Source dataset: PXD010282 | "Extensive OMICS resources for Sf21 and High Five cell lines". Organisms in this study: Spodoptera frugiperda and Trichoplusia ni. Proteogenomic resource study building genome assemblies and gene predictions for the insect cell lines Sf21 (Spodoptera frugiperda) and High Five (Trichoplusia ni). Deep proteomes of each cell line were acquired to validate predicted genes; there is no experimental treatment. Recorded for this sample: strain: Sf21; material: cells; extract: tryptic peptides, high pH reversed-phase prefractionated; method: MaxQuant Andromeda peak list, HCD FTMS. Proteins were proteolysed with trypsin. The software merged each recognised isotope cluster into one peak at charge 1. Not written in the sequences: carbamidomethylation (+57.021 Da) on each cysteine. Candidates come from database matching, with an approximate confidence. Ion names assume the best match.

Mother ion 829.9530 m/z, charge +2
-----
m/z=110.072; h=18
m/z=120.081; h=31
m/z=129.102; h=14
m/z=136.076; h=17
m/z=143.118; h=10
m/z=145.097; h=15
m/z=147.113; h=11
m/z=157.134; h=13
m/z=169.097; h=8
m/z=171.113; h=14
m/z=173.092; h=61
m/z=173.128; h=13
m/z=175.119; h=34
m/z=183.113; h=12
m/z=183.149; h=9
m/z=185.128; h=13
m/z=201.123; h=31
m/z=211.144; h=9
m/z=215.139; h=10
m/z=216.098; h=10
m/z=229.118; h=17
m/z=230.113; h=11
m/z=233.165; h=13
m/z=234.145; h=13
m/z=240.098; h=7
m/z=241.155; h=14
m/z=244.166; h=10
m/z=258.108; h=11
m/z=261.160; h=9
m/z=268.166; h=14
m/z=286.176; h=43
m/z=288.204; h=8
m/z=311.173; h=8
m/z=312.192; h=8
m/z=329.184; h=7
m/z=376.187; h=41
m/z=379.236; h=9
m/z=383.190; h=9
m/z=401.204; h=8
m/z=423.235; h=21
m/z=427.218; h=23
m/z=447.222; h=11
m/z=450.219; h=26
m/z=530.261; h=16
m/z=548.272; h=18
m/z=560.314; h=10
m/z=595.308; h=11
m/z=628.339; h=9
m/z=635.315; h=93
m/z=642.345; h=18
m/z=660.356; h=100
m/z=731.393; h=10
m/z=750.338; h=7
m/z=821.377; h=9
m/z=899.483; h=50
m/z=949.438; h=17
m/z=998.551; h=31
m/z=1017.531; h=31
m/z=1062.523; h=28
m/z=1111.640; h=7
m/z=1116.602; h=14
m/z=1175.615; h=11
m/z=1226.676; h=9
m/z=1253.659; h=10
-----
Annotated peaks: {"147.113": "y1 +K", "234.145": "y2 +S", "450.219": "y4 +TD", "660.356": "y6 +PI", "731.393": "y7 +A", "899.483": "y9 +AP", "998.551": "y10 +V", "1111.640": "y11 +I", "173.092": "b2 +TA", "286.176": "b3 +L", "548.272": "b5 +FD", "129.102": "y1-H2O", "642.345": "y6-H2O", "268.166": "b3-H2O", "530.261": "b5-H2O", "145.097": "a2", "312.192": "internal PIT", "376.187": "internal LFD", "379.236": "internal PAPI", "427.218": "internal PITD", "447.222": "internal ALFD", "595.308": "internal PAPITD", "120.081": "imm F"}
Sequence: TALFDIVAPAPITDSK
ID confidence: firm, 99%
Modifications: none | Error: -0.7 ppm | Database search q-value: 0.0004 | Residues whose order the peaks leave open: T1-A2, F4-D5, A8-P9, P11-I12, T13-D14